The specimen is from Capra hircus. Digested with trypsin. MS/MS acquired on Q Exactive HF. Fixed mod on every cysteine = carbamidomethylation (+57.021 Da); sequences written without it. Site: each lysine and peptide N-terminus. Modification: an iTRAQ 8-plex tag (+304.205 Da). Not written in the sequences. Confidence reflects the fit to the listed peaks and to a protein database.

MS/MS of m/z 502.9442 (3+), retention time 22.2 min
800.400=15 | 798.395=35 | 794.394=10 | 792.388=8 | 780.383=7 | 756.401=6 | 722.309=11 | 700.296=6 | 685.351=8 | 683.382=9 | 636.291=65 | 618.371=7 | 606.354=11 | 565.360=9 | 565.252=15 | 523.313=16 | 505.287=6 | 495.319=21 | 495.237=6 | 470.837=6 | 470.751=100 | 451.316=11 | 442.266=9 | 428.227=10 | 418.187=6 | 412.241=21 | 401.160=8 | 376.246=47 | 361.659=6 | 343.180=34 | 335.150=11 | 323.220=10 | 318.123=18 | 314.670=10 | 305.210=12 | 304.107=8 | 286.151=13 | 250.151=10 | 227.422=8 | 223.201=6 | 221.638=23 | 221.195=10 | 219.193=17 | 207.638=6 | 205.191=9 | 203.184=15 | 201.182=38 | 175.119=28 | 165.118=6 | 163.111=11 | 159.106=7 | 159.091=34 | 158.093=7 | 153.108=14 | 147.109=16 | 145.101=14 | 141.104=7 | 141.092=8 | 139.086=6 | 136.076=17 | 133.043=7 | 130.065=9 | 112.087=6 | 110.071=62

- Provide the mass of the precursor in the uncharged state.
  From (m/z − 1.00728) × 3 we get 1505.811 Da.

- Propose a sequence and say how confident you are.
  HGEGAWNK (secure)

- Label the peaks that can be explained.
  immonium H at 110.071 | b4++ at 343.180 | immonium W at 159.091 | b1++ at 221.638 | whole tag at 305.210 | y1+ at 451.316 | b3++ at 314.670 | b2++ at 250.151 | y2+ at 565.360 | b1+ at 442.266 | b4+ at 685.351 | b5+ at 756.401

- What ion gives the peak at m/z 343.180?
  At m/z 343.180: b4++, corresponding to the first 4 residues (HGEG), charge 2+.

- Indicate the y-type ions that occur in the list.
  y1 and y2.

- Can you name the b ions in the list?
  b1, b2, b3, b4 and b5.